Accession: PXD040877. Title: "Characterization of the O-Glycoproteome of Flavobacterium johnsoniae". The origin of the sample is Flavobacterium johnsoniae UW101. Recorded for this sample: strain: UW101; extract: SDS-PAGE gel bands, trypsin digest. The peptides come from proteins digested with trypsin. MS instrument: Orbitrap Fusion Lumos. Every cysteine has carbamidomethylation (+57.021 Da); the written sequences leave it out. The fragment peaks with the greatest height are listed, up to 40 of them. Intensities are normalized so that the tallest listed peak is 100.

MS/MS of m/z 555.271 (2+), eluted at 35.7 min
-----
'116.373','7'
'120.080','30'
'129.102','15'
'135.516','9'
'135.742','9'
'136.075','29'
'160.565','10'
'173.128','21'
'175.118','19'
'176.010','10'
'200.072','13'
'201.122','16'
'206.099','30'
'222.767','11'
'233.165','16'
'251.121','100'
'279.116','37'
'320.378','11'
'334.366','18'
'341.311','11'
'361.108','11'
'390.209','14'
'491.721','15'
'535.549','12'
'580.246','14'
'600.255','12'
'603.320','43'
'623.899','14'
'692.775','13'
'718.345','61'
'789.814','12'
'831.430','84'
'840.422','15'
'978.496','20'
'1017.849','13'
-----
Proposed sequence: MFLDNVTNR
Confidence: high
Explained intensity: 57%
Cleavages seen: 6 of 8
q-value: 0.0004
Source protein: Probable ATP-binding protein YbiT (Fjoh_1860, A5FIR9)
Matched peaks:
-----
'116.373','7' (?)
'120.080','30' (imm F)
'129.102','15' (?)
'135.516','9' (?)
'135.742','9' (?)
'136.075','29' (?)
'160.565','10' (?)
'173.128','21' (internal VT-CO)
'175.118','19' (y_1)
'176.010','10' (?)
'200.072','13' (?)
'201.122','16' (internal VT)
'206.099','30' (?)
'222.767','11' (?)
'233.165','16' (?)
'251.121','100' (a_2)
'279.116','37' (b_2)
'320.378','11' (?)
'334.366','18' (?)
'341.311','11' (?)
'361.108','11' (?)
'390.209','14' (y_3)
'491.721','15' (?)
'535.549','12' (?)
'580.246','14' (?)
'600.255','12' (?)
'603.320','43' (y_5)
'623.899','14' (?)
'692.775','13' (?)
'718.345','61' (y_6)
'789.814','12' (?)
'831.430','84' (y_7)
'840.422','15' (?)
'978.496','20' (y_8)
'1017.849','13' (?)
-----